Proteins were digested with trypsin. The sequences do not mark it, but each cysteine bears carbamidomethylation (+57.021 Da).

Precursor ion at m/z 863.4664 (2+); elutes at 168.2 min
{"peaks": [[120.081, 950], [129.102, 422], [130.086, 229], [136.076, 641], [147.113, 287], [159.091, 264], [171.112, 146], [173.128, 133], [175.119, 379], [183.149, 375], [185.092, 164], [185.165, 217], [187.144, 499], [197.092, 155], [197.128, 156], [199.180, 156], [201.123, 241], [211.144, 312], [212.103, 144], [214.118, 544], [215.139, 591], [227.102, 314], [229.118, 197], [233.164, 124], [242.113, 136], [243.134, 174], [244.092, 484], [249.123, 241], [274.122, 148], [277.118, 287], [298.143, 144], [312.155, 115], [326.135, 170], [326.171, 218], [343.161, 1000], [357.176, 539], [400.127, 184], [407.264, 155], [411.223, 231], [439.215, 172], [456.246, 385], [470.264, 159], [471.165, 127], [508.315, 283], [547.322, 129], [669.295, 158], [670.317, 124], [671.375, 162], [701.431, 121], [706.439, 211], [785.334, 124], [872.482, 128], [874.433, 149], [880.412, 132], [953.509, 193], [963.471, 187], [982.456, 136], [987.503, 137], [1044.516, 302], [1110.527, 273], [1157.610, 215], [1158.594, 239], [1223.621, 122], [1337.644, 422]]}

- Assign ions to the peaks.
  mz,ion
147.11,y1
407.26,y3
508.32,y4
671.38,y5
987.50,y9
1044.52,y10
1157.61,y11
214.12,b2
343.16,b3
456.25,b4
129.10,y1-H2O
130.09,y1-NH3
197.09,b2-NH3
326.14,b3-NH3
439.22,b4-NH3
357.18,internal NEL
470.26,internal NELI
120.08,immonium F
136.08,immonium Y

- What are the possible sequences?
  VNELIIGGGMAYTFLK
Estimated confidence: very strong, 99%
Lower-ranked matches: nothing close

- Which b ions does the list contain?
  b2, b3 and b4.

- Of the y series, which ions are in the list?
  y1, y3, y4, y5, y9, y10 and y11.

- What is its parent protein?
  Phosphoglycerate kinase (PGK, P41759), residues 229 to 244; the same sequence is also encoded elsewhere (other genes: 1).

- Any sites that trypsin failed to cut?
  Missed cleavages: none.